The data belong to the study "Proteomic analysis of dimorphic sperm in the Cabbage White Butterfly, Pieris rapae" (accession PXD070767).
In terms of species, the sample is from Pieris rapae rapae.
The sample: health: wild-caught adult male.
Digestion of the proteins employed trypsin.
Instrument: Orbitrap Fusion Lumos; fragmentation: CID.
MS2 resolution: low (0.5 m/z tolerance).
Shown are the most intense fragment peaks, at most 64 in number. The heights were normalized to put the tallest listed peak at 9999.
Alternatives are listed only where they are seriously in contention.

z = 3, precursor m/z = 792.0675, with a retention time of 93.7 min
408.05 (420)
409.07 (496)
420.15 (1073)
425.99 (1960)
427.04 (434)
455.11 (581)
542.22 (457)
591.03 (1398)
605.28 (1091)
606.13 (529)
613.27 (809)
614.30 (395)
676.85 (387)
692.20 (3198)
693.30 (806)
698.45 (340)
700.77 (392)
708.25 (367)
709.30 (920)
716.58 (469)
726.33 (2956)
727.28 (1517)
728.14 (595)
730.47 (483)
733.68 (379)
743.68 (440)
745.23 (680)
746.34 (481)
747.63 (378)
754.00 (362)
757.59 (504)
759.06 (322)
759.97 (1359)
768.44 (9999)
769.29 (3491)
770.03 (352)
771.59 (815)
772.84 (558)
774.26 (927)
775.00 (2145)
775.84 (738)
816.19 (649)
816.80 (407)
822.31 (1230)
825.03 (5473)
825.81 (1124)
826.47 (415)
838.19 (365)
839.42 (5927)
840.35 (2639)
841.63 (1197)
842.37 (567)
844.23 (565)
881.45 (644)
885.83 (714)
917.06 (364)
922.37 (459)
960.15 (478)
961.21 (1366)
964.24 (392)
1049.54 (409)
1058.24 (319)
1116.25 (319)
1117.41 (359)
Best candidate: AGINVSAIIPLC(cam)ENMVSGQC(cam)LK
Estimated confidence: 90%
Chemical formula: C100H172N28O32S3; Precursor mass error: -2.0 ppm; Intensity explained: 59%; Bonds covered: 10 of 21
Interpreted peaks: y3 = 420.15; y5 = 605.28; y6 = 692.20; y8 = 922.37; y13(2+) = 768.44; y14(2+) = 825.03; y15(2+) = 881.45; y16(2+) = 917.06; b5 = 455.11; b6 = 542.22; b7 = 613.27; b8 = 726.33; b9 = 839.42; b11 = 1049.54; y7-17 = 774.26; b8-17 = 709.30; b9-17 = 822.31; y5 M+1 = 606.13; b7 M+1 = 614.30; y6 M+1 = 693.30; b8 M+1 = 727.28; b9 M+1 = 840.35